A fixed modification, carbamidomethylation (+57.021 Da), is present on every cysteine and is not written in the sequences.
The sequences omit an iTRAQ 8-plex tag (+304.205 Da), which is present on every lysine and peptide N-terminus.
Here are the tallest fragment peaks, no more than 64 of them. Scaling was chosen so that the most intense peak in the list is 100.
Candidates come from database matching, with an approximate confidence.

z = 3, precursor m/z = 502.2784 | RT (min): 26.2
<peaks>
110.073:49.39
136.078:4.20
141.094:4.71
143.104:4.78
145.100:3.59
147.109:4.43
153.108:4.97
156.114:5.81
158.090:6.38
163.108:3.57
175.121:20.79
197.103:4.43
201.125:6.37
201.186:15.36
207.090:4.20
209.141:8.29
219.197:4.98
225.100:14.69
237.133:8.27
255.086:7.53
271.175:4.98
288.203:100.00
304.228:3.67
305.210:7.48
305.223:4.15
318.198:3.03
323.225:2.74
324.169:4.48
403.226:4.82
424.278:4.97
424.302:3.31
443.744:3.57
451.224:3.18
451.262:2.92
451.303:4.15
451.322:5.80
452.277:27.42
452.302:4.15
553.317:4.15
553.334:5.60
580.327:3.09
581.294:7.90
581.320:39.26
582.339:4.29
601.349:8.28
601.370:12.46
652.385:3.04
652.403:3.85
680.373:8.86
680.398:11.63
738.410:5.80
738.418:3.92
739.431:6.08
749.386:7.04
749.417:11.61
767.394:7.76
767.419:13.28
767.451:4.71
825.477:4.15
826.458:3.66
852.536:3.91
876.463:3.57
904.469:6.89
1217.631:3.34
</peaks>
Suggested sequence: FEVSHVVDLR (firm)
Mods: only the fixed ones
Calculated mass: 1503.8352 Da
Precursor mass error: -14.5 ppm
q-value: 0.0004
Observed mass: 1503.813 Da
Order not shown by the fragments: none
Peak assignments:
288.203: y2
110.073: Imm-H
581.320: b2
452.277: b1
175.121: y1
767.419: b4
601.370: y5
680.398: b3
749.417: b4-18
237.133: int(HV)
305.210: cleaved tag
904.469: b5
158.090: y1-17
553.334: a2
271.175: y2-17
424.278: a1
403.226: y3
738.418: y6
652.403: a3
443.744: b5-18^2+
1217.631: b8
451.224: int(HVVD)

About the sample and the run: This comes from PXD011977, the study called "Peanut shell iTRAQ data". Sampled organism(s): Arachis hypogaea. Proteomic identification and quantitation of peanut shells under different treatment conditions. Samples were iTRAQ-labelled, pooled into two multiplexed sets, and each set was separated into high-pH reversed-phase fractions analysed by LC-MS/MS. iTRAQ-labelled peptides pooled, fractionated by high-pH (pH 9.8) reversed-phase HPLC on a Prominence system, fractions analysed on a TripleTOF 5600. The sample: run type: fraction series; material: shell; extract: high-pH reversed-phase peptide fraction; itraq channels: mixed treatment conditions. Cleaved with trypsin. Which instrument? TripleTOF 5600.